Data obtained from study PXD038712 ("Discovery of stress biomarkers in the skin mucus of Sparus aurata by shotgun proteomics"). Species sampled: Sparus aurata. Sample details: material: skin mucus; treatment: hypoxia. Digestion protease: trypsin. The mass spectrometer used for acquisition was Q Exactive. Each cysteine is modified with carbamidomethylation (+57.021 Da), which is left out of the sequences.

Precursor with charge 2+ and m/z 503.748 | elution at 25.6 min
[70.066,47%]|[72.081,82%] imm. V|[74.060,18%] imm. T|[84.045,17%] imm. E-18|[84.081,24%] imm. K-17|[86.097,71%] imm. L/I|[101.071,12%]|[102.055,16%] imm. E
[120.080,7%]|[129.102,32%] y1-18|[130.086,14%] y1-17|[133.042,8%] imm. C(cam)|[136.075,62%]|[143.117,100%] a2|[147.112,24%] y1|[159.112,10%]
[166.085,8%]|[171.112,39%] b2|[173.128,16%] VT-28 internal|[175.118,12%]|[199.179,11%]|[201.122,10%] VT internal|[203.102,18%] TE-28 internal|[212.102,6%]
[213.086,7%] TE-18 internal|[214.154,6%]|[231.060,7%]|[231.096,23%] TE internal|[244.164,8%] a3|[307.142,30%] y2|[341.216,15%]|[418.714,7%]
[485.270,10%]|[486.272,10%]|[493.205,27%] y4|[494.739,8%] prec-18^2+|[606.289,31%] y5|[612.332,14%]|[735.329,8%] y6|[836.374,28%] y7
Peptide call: AVTELGECK
Match confidence: near certain
Modifications: only the fixed ones | Molecular formula: C41H71N11O16S | Calculated monoisotopic mass: 1005.4801 Da | Intensity explained: 73% | Bonds covered: 6 of 8 | Species: Sparus aurata | Measured neutral mass: 1005.481 Da